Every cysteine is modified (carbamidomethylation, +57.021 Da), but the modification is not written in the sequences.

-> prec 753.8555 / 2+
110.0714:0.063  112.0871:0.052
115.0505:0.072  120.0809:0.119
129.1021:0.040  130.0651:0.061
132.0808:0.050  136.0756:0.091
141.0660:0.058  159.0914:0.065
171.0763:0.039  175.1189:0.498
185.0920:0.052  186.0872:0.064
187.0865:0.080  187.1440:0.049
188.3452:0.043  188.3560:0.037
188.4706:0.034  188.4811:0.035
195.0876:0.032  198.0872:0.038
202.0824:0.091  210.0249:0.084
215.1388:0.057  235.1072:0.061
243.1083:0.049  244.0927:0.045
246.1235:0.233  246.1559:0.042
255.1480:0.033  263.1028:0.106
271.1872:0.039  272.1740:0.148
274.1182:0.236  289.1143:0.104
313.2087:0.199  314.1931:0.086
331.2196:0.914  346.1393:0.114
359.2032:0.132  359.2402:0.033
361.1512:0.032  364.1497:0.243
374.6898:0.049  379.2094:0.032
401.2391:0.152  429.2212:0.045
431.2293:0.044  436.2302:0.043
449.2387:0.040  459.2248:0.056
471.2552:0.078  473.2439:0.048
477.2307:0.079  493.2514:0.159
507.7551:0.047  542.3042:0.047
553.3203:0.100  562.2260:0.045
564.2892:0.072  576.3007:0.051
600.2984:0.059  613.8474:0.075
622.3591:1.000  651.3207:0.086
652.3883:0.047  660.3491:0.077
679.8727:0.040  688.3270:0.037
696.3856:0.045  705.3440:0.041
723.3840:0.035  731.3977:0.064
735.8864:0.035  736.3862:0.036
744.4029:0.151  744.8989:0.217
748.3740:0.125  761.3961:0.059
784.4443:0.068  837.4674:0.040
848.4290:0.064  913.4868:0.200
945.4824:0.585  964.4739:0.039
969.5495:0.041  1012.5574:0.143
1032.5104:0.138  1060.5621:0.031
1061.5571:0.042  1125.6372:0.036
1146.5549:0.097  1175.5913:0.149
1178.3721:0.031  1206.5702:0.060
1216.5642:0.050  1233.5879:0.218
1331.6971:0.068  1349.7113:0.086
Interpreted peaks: y(1) at 175.1189 | y(2) at 272.1740 | y(3) at 359.2032 | y(6) at 660.3491 | y(7) at 761.3961 | y(8) at 848.4290 | y(9) at 945.4824 | y(9)++ at 473.2439 | y(10) at 1032.5104 | y(11) at 1146.5549 | y(12) at 1233.5879 | b(2) at 274.1182 | b(3) at 361.1512 | b(5) at 562.2260 | y(2)-NH3 at 255.1480 | y(10)-H2O++ at 507.7551 | y(12)-NH3 at 1216.5642 | a(2) at 246.1235 | internal-SNS at 289.1143 | imm(R-NH3) at 112.0871 | imm(W) at 159.0914
Matches:
1. SWSNSPSTGMISPR, probability 0.99
Chemical formula: C63H99N19O22S | Monoisotopic mass: 1505.6933 Da | Mass error: +2.1 ppm | Cleavages seen: 10 of 13 | Observed mass: 1505.696 Da | Stretches of unproven order: S1-W2, G9-I11

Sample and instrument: The sample derives from Phaffia rhodozyma. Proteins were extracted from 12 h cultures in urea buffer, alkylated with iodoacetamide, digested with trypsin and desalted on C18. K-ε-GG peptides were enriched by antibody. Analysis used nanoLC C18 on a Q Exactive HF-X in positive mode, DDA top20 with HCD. Sample conditions: strain: CBS 6938; material: cells; time: 12 h culture; extract: K-ε-GG ubiquitin remnant peptide enrichment. Proteolysis was carried out with trypsin. Tandem mass spectra were obtained on Q Exactive HF-X by means of HCD fragmentation.